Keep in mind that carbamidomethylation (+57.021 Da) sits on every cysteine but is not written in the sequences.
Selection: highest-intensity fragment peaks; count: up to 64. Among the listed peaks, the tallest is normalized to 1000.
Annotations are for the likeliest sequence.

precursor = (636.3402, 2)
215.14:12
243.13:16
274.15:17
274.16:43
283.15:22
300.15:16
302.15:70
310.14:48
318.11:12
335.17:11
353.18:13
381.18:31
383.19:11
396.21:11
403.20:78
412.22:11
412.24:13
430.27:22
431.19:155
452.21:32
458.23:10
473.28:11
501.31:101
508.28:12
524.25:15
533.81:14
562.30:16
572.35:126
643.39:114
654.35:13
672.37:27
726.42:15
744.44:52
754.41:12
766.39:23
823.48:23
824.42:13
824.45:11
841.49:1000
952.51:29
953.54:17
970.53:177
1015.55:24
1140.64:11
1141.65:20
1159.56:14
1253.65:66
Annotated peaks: 430.27: y4, 501.31: y5, 572.35: y6, 643.39: y7, 744.44: y8, 841.49: y9, 970.53: y10, 1140.64: y12, 302.15: b3, 431.19: b4, 726.42: y8-18, 823.48: y9-18, 412.24: y9-18^2, 952.51: y10-18, 274.16: a3, 403.20: a4, 215.14: internal-IE-28, 243.13: internal-IE, 300.15: internal-GIE, 412.22: internal-PTAAA
Best candidate: MGIEPTAAALAAR (0.99)
Chemical formula: C54H94N16O17S
Monoisotopic mass: 1270.6704 Da
Mass error: -3.5 ppm
Bond coverage: 8 of 12
Observed mass: 1270.666 Da

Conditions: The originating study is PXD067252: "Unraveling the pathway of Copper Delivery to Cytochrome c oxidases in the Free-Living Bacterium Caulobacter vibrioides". The biological material was derived from Caulobacter vibrioides NA1000. Sample conditions: strain: NA1000; material: whole cells. Protease: trypsin. The experiment used timsTOF Pro as its mass spectrometer.